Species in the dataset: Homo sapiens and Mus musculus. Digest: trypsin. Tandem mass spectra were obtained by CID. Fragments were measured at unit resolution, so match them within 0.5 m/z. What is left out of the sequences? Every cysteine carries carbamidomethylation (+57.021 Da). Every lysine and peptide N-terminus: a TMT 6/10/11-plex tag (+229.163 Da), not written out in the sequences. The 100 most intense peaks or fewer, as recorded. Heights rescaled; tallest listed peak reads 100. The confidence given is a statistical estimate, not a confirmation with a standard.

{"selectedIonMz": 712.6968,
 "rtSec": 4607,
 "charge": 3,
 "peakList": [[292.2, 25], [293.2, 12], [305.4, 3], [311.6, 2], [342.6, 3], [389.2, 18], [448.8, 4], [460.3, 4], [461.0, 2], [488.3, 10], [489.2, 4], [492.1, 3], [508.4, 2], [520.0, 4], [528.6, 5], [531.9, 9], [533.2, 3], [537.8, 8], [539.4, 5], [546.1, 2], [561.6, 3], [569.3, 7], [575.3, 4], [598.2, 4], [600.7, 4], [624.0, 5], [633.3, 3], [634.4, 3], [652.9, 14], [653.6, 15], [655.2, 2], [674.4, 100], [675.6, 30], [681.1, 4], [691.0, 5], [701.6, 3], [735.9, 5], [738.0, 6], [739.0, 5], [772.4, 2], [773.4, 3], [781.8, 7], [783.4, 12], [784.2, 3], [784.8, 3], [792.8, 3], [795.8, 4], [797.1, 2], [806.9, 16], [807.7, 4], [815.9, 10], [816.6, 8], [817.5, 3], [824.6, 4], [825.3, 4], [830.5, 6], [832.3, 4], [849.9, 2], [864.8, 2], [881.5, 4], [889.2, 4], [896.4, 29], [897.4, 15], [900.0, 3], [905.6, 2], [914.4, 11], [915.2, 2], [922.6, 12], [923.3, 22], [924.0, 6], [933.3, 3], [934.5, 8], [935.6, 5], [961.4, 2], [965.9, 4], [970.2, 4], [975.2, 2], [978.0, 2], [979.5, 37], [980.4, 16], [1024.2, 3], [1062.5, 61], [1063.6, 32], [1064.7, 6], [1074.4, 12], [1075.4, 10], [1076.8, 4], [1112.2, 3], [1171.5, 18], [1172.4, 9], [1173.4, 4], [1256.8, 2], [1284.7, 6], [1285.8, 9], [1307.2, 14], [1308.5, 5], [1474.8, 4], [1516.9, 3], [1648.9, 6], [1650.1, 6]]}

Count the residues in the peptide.
17 residues.

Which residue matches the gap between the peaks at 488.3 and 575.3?
The gap equals 87.0 and corresponds to serine (S), which has a residue mass of 87.0.

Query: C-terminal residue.
Cysteine, i.e. C.

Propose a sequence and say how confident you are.
VMTIPYQPM(+15.99)PASSPVIC
Confidence: 0.99

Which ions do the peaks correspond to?
292.2,y2
460.3,b2
488.3,y4
489.2,y4 13C
531.9,b7^2
575.3,y5
674.4,b4
675.6,b4 13C
738.0,b11^2
815.9,b13-H2O^2
830.5,y8
923.3,b15^2
934.5,b6
935.6,b6 13C
979.5,b16^2
1062.5,b7
1063.6,b7 13C
1074.4,y10
1075.4,y10 13C
1474.8,b11
1648.9,b13
1650.1,b13 13C

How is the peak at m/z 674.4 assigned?
m/z 674.4: b4, the first 4 residues (VMTI), charge 1+.

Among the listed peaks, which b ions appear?
b2, b4, b6, b7, b11, b13, b15 and b16.

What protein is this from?
Poly(rC)-binding protein 1 (PCBP1, Q15365, Homo sapiens), residues 178 to 194.

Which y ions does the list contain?
y2, y4, y5, y8 and y10.